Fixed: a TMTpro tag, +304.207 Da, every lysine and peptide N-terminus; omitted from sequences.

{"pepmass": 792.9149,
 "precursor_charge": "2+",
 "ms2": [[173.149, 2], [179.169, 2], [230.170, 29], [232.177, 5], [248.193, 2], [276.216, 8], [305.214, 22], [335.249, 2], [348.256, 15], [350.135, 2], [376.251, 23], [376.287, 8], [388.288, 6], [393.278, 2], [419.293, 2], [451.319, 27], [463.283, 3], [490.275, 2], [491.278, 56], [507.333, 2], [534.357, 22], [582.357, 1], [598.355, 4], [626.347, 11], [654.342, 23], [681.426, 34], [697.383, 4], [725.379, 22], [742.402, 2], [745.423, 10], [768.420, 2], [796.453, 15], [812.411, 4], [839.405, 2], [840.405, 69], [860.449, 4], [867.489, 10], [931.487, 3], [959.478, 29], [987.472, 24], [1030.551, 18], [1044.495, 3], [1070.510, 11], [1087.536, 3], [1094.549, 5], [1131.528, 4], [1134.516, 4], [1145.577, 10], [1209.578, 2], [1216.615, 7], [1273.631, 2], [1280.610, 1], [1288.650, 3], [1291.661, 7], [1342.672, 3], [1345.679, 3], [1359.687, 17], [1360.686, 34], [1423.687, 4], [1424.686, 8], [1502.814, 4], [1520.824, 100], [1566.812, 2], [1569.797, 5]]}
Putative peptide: ADYADFM[+15.9949]K, probability 99%
Mods: oxidation on M7 | Formula: C59[13C]14H111N11[15N]4O21S | Monoisotopic mass: 1583.8151 Da | Error: +0.1 ppm | Backbone bonds with an ion: 7 of 7 | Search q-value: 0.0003
Ion assignments: 451.319 y1, 598.355 y2, 745.423 y3, 860.449 y4, 931.487 y5, 1094.549 y6, 1209.578 y7, 376.251 b1, 491.278 b2, 654.342 b3, 725.379 b4, 840.405 b5, 987.472 b6, 1134.516 b7, 534.357 y2-CH4SO, 681.426 y3-CH4SO, 796.453 y4-CH4SO, 867.489 y5-CH4SO, 1030.551 y6-CH4SO, 1145.577 y7-CH4SO, 1070.510 b7-CH4SO, 348.256 a1, 463.283 a2, 626.347 a3, 697.383 a4, 812.411 a5, 959.478 a6, 350.135 int. DYA, 305.214 intact tag

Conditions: The sample is from Mus musculus. Proteolysis: trypsin. Recorded on Orbitrap Fusion Lumos.